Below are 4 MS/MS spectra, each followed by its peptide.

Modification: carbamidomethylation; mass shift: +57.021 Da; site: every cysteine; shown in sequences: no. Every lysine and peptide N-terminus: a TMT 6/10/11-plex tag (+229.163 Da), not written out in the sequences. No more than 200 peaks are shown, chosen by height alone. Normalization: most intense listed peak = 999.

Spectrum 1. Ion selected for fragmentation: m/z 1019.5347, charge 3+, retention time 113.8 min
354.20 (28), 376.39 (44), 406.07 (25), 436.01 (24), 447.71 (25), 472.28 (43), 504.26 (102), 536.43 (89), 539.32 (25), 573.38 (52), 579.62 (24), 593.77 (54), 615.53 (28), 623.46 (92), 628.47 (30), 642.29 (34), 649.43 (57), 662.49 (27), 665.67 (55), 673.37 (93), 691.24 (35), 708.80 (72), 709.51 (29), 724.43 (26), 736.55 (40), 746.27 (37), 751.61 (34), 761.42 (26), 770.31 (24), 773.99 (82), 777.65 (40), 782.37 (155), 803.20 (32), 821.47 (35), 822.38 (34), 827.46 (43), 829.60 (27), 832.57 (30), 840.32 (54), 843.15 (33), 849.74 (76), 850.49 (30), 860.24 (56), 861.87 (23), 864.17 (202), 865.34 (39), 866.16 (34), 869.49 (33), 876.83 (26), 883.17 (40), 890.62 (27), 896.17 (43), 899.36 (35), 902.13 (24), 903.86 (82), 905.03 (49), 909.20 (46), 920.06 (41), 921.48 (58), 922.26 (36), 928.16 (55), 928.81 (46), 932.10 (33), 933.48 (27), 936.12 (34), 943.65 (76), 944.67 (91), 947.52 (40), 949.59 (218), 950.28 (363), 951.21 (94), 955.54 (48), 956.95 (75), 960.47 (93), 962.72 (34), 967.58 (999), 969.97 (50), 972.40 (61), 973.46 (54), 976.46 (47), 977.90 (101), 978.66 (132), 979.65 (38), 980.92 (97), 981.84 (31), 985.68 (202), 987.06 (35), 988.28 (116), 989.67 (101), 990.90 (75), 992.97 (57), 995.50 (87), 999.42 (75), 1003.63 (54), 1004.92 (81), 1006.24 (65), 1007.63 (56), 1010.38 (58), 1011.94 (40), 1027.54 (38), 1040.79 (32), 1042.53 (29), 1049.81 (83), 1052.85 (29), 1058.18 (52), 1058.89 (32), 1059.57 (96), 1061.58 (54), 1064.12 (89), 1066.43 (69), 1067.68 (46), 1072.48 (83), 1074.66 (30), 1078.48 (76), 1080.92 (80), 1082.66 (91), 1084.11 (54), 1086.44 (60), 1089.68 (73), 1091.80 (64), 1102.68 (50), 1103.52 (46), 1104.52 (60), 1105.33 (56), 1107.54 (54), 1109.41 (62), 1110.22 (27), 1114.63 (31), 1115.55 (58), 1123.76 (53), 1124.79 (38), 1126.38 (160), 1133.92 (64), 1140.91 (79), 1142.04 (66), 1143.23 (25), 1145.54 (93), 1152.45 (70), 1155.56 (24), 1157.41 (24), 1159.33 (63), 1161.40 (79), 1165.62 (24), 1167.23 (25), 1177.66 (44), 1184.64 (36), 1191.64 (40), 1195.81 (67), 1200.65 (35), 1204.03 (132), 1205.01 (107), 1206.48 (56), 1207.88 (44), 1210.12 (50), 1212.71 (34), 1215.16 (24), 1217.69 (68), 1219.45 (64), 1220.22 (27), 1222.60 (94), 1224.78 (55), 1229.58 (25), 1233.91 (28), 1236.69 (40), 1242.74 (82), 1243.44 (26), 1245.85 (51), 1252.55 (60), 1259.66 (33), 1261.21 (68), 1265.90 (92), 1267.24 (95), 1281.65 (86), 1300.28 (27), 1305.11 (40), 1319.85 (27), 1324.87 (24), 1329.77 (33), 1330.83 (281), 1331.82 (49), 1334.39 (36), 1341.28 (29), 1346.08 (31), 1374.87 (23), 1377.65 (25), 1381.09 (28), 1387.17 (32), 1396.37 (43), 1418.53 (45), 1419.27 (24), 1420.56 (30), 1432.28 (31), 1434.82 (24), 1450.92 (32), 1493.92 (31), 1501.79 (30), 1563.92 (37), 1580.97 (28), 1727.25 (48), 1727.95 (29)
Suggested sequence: EVDRYDAPGIAFYPGQAQLLSCK
Match probability: 99%
Theoretical neutral mass: 3055.5843 Da | Mass error: -0.7 ppm | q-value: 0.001 | Order not fixed by the main ion series: E1-D3, R4-D6, A7-I10, A11-F12, P14-Q16, Q18-L19
Fragment annotation: y1+ 376.39; y2+ 536.43; y3+ 623.46; y4+ 736.55; y6+ 977.90; y10+ 1330.83; y11+ 1493.92; y20++ 1242.74; b3+ 573.38; b6+ 1007.63; b6++ 504.26; b10++ 673.37; b12+ 1563.92; b12++ 782.37; b13++ 864.17; b16++ 1004.92; b6-H2O+ 989.67; y10+ isotope 1331.82

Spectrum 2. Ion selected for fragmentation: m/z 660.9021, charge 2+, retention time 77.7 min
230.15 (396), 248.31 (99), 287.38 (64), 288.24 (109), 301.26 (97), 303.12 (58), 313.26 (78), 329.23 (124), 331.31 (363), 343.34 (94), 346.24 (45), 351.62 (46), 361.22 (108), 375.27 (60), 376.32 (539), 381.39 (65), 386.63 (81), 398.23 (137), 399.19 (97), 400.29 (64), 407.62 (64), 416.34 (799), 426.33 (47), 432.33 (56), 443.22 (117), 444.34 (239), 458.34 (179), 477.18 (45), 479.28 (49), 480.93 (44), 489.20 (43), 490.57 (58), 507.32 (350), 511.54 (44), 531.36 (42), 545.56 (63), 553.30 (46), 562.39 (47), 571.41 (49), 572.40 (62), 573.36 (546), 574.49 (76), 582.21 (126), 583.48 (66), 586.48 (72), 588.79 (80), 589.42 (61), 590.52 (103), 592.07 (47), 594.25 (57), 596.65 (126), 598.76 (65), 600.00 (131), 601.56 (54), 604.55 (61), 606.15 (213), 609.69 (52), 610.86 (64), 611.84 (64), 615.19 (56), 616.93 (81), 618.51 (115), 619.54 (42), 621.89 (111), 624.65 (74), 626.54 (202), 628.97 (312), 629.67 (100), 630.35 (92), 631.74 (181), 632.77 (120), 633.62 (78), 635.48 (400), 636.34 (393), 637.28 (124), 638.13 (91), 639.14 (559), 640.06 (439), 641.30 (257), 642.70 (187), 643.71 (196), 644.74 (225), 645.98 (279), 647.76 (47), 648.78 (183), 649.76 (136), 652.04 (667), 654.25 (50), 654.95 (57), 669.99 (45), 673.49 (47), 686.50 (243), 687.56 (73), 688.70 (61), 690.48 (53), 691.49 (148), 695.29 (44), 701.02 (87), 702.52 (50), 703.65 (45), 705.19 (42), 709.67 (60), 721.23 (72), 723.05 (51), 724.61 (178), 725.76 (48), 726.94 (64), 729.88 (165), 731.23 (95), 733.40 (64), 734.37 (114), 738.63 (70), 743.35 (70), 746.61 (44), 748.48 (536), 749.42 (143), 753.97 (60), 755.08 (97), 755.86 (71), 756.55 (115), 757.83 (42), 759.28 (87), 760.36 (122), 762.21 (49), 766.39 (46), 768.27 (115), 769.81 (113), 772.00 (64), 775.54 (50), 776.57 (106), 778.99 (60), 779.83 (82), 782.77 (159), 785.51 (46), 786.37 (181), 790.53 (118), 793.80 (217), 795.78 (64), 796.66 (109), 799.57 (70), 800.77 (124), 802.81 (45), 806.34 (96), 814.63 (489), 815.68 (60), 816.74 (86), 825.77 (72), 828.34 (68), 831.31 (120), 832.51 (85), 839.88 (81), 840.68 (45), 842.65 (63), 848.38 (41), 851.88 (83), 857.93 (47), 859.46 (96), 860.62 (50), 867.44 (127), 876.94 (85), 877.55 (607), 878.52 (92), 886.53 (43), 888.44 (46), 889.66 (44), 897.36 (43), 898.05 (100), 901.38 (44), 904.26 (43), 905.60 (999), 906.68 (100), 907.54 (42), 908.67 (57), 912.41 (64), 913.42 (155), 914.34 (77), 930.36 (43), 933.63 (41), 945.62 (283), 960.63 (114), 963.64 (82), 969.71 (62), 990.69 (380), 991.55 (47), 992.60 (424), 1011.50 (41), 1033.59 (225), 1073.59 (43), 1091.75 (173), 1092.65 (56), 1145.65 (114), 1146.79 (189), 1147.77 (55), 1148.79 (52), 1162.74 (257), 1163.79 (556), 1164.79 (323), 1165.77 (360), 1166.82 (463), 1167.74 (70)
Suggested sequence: TIELQMK
Match probability: 99%
Theoretical neutral mass: 1319.7889 Da | Mass error: +0.6 ppm | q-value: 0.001 | Order not fixed by the main ion series: none
Fragment annotation: y1+ 376.32; y2+ 507.32; y3+ 635.48; y4+ 748.48; y5+ 877.55; y6+ 990.69; b1+ 331.31; b2+ 444.34; b3+ 573.36; b4+ 686.50; b5+ 814.63; b6+ 945.62; b2-H2O+ 426.33; a2+ 416.34; prec-H2O++ 652.04; b3+ isotope 574.49; b4+ isotope 687.56; y4+ isotope 749.42; b5+ isotope 815.68; y5+ isotope 878.52; y6+ isotope 991.55

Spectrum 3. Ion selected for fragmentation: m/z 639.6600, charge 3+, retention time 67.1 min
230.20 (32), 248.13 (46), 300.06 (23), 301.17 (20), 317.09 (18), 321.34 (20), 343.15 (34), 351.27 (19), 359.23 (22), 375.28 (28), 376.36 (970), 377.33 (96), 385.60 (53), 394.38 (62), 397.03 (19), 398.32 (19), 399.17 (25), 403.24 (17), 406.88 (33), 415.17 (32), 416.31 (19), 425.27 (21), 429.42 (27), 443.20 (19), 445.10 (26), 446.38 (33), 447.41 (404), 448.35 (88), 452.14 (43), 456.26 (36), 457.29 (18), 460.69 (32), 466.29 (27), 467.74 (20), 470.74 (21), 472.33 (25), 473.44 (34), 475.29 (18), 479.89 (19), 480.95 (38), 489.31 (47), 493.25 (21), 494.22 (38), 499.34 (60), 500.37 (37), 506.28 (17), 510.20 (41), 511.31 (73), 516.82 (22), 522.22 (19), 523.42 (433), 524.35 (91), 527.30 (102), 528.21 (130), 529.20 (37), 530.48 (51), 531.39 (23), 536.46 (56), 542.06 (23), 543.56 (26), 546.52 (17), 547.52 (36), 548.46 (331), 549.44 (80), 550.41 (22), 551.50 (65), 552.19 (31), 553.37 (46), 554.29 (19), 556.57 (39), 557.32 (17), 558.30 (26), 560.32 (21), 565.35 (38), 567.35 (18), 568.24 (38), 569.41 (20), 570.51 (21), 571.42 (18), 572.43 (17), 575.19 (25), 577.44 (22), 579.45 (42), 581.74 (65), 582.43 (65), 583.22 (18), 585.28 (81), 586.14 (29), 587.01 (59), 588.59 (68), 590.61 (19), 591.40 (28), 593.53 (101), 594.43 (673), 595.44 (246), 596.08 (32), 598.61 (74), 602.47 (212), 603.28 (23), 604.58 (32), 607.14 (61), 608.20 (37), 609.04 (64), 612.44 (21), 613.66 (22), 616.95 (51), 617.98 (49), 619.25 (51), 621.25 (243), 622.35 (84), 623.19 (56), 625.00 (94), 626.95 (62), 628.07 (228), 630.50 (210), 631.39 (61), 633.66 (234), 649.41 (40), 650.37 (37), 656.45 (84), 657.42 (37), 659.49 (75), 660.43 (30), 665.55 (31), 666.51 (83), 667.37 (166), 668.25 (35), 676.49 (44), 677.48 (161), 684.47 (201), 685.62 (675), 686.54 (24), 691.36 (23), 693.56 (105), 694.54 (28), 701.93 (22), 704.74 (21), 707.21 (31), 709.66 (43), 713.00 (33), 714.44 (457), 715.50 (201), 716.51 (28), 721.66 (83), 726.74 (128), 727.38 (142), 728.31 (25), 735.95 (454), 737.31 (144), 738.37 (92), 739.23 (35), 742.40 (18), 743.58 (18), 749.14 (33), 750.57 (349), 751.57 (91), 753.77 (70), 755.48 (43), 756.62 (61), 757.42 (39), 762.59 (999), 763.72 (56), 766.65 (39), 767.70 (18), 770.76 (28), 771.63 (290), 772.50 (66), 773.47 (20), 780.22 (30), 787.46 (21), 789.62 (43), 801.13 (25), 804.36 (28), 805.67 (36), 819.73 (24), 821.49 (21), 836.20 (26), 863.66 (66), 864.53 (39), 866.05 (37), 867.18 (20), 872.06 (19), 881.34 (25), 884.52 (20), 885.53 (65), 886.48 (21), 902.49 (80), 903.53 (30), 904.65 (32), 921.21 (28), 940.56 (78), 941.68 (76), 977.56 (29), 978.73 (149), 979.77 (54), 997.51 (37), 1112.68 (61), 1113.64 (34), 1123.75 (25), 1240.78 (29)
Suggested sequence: SSFYPEGDQETAK
Match probability: 99%
Theoretical neutral mass: 1915.9569 Da | Mass error: +0.7 ppm | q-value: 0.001 | Order not fixed by the main ion series: S1-Y4, P5-E6
Fragment annotation: y1+ 376.36; y2+ 447.41; y3+ 548.46; y4+ 677.48; y7+ 977.56; y9++ 602.47; b4+ 714.44; b6+ 940.56; b7+ 997.51; b8+ 1112.68; b9++ 621.25; b10++ 685.62; b11++ 735.95; b12++ 771.63; y9-H2O++ 593.53; b12-H2O++ 762.59; a3+ 523.42; y1+ isotope 377.33; y2+ isotope 448.35; y3+ isotope 549.44; b4+ isotope 715.50; b8+ isotope 1113.64

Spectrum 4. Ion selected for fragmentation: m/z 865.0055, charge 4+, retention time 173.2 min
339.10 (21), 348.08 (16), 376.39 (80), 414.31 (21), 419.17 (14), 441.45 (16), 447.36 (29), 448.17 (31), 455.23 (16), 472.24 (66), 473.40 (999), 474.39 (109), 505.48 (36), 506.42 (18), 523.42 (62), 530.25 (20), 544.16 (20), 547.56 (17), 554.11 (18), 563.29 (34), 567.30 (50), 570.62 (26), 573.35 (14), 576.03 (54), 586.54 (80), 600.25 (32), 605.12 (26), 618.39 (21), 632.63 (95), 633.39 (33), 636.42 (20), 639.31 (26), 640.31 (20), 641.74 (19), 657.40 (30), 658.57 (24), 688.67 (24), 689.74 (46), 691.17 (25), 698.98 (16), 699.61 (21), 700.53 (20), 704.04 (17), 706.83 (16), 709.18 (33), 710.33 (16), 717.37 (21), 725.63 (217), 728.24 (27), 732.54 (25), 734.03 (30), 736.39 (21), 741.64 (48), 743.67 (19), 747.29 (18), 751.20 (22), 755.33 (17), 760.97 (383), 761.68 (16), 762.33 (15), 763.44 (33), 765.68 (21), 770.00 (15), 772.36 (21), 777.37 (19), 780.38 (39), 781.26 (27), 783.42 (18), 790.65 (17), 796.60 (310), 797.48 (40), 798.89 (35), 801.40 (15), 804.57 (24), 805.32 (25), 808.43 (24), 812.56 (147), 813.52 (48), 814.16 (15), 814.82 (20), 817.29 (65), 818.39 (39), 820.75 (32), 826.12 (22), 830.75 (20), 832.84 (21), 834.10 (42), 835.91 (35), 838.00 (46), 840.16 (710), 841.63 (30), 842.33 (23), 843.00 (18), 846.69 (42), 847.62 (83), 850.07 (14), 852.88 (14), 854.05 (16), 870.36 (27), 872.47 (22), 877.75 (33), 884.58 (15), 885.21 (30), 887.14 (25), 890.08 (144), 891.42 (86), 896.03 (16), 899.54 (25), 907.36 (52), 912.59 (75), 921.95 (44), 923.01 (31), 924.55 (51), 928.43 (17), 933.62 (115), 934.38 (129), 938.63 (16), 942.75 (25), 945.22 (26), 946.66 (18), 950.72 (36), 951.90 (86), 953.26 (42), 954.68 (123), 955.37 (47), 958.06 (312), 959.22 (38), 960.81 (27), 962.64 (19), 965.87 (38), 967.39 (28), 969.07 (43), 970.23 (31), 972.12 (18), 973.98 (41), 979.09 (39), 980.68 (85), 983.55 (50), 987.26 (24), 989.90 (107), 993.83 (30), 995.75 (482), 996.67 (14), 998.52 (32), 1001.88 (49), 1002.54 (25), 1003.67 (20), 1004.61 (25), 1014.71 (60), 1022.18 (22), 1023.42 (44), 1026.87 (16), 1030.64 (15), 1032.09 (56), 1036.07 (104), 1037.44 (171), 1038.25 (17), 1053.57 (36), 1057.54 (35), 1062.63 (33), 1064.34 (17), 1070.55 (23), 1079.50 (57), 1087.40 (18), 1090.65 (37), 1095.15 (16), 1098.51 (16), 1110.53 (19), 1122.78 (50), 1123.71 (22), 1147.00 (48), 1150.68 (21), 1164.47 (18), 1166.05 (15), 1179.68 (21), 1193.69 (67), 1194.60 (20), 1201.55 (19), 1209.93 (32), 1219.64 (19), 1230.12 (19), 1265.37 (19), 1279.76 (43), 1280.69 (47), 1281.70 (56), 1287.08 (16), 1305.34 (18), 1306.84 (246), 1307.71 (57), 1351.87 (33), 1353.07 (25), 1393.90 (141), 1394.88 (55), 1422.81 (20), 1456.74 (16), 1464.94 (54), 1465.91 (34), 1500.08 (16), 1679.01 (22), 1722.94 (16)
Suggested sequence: IVQEIPQLLDAAASPLIAEQEVLEALPK
Match probability: 90%
Theoretical neutral mass: 3455.9897 Da | Mass error: +0.9 ppm | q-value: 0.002 | Order not fixed by the main ion series: I1-E4, P6-L8, D10-A11, P15-V22, L23-A25
Fragment annotation: y1+ 376.39; y2+ 473.40; y3+ 586.54; y6+ 899.54; y14++ 890.08; y15++ 933.62; b4+ 699.61; b5+ 812.56; b8+ 1150.68; b9++ 632.63; b11++ 725.63; b12++ 760.97; b13++ 796.60; b14+ 1679.01; b14++ 840.16; y7-H2O+ 980.68; y17-H2O++ 995.75; b18++ or b7+ 1037.44; y2+ isotope 474.39; b5+ isotope 813.52

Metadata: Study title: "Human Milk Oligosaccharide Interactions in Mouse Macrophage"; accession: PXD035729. Organism: Mus musculus. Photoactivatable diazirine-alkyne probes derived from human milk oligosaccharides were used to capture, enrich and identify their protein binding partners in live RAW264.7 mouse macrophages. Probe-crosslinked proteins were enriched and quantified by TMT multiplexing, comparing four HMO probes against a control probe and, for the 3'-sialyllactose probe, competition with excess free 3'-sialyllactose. Peptides were generated by digestion with trypsin. Fragmented using CID. The fragment scans are low resolution (about ±0.5 m/z).